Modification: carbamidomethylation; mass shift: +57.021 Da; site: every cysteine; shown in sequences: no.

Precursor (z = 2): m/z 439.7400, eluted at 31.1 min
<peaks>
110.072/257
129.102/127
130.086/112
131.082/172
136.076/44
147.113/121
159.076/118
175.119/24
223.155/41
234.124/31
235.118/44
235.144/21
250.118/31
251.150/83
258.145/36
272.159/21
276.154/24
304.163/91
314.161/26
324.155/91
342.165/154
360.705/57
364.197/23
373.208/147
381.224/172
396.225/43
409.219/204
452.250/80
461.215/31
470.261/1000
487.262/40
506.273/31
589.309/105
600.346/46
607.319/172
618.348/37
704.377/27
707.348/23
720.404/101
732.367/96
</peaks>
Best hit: SALHPPEK (prob. 0.99)
PTMs: none; Monoisotopic mass: 877.4658 Da; Share of listed intensity explained: 88%; Bonds covered: 7 of 7; Residues the ladder does not order: none
Explained peaks: 110.07 -> imm. H; 129.10 -> y1-18; 130.09 -> y1-17; 131.08 -> a2; 147.11 -> y1; 159.08 -> b2; 223.16 -> int LH-28; 235.12 -> int HP; 251.15 -> int LH; 258.15 -> y2-18; 272.16 -> b3; 276.15 -> y2; 304.16 -> y5^2+; 324.16 -> int PPE; 360.71 -> y6^2+; 373.21 -> y3; 381.22 -> a4; 396.23 -> y7^2+; 409.22 -> b4; 452.25 -> y4-18; 461.22 -> int HPPE; 470.26 -> y4; 506.27 -> b5; 589.31 -> y5-18; 607.32 -> y5; 704.38 -> a7; 720.40 -> y6; 732.37 -> b7

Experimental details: The sample under study is from Homo sapiens. The spectra were recorded with HCD fragmentation.